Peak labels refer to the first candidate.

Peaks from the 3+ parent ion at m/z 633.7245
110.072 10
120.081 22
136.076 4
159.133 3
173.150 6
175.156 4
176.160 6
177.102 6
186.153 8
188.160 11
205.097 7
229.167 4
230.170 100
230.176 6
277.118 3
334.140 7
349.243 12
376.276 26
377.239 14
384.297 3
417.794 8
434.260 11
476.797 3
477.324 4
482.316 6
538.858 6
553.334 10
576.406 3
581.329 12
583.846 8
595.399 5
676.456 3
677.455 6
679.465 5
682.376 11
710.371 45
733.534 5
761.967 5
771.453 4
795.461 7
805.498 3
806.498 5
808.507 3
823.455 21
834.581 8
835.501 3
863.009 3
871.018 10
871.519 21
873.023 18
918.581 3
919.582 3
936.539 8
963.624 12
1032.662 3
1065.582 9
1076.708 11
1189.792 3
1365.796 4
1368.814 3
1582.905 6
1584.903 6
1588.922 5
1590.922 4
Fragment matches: 120.081 immonium F | 177.102 internal-GF-CO | 205.097 internal-GF | 230.170 whole tag | 277.118 internal-FE | 334.140 internal-GFE | 349.243 a1 | 376.276 y1 | 377.239 b1 | 417.794 y3²⁺ | 434.260 b2 | 482.316 y4²⁺ | 538.858 y5²⁺ | 553.334 a3 | 581.329 b3 | 595.399 y6²⁺ | 682.376 a4 | 710.371 b4 | 733.534 y2 | 761.967 y9²⁺ | 795.461 a5 | 823.455 b5 | 834.581 y3 | 936.539 b6 | 963.624 y4 | 1065.582 b7 | 1076.708 y5 | 1189.792 y6
Candidate peptides: {"(tmt)-FGFEIIETK(tmt)K(tmt)": "99%"}
Elemental formula: C82[13C]12H150N15[15N]3O22
Precursor error: +1.6 ppm
Explained intensity: 66%
Cleavages seen: 9 of 9
Order not shown by the fragments: none

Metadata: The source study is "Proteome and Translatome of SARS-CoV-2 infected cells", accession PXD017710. The specimen is from Homo sapiens. Conditions of this sample: run type: fraction series; material: cells; fraction: 7. The peptides result from digestion with trypsin. Mass spectrometer Q Exactive HF, fragmentation HCD.